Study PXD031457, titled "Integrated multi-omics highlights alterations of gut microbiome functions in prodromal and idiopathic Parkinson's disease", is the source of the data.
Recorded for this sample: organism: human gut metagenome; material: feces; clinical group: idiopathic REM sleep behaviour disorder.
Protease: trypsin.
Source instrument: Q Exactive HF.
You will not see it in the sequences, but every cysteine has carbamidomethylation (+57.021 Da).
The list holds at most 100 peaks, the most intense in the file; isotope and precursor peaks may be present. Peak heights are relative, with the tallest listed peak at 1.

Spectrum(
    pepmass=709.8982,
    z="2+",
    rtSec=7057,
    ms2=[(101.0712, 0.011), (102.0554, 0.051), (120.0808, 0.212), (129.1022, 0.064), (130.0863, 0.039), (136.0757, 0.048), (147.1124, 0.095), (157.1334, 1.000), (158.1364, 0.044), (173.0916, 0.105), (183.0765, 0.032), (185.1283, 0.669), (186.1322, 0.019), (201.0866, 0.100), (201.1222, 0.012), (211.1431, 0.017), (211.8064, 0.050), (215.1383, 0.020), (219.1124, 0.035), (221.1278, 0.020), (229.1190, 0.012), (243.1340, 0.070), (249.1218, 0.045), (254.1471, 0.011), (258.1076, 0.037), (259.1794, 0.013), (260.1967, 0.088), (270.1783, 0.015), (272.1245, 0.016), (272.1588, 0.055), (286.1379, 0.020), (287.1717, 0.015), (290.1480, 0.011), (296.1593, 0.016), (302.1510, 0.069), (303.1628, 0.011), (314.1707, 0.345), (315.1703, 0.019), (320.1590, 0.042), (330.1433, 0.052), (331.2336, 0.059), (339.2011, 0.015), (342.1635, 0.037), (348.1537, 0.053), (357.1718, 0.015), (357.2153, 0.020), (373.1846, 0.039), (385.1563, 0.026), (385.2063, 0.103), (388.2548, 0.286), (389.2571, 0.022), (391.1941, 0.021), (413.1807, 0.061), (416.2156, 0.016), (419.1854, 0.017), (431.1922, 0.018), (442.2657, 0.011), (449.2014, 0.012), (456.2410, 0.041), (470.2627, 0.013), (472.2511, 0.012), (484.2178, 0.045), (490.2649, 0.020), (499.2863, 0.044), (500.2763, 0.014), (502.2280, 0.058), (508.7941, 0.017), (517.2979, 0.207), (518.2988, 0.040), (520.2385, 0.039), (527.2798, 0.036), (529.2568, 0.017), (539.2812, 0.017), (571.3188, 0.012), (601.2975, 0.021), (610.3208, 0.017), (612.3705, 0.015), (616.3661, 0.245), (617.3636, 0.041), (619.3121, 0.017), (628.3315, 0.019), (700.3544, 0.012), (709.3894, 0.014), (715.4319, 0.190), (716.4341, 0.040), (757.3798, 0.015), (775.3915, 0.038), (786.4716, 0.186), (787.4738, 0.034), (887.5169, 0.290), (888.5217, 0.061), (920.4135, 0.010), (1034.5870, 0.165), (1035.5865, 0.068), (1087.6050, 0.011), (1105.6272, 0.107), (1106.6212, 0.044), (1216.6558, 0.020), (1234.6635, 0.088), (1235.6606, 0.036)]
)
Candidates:
#1 AIEAFTAVVEGALK | almost certain
Formula: C65H107N15O20 | Calculated mass: 1417.7817 Da | Error: +0.1 ppm | Share of listed intensity explained: 86% | Backbone bonds with an ion: 12 of 13 | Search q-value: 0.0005 | Observed mass: 1417.782 Da
Assignments: y1 = 147.1124; y2 = 260.1967; y3 = 331.2336; y4 = 388.2548; y5 = 517.2979; y6 = 616.3661; y7 = 715.4319; y8 = 786.4716; y9 = 887.5169; y10 = 1034.5870; y11 = 1105.6272; y12 = 1234.6635; b2 = 185.1283; b3 = 314.1707; b4 = 385.2063; y1-H2O = 129.1022; y1-NH3 = 130.0863; y5-H2O = 499.2863; y5-NH3 = 500.2763; y10-H2O++ = 508.7941; y11-H2O = 1087.6050; y12-H2O = 1216.6558; b3-H2O = 296.1593; a2 = 157.1334; a4 = 357.2153; internal TA = 173.0916; internal EA-H2O = 183.0765; internal EA = 201.0866; internal VE-CO = 201.1222; internal IE-CO = 215.1383; internal AF = 219.1124; internal FT-CO = 221.1278; internal VE = 229.1190; internal IE = 243.1340; internal FT = 249.1218; internal TAV-H2O = 254.1471; internal EGA = 258.1076; internal AVV = 270.1783; internal TAV = 272.1588; internal VEG = 286.1379; internal AFT-H2O = 302.1510; internal AFT = 320.1590; internal EAF-H2O = 330.1433; internal EAF = 348.1537; internal AFTA = 391.1941; internal EAFT = 449.2014; Imm-E = 102.0554; Imm-F = 120.0808; a2 isotope = 158.1364; b2 isotope = 186.1322; y4 isotope = 389.2571; y5 isotope = 518.2988; y6 isotope = 617.3636; y7 isotope = 716.4341; y8 isotope = 787.4738; y9 isotope = 888.5217; y10 isotope = 1035.5865; y11 isotope = 1106.6212; y12 isotope = 1235.6606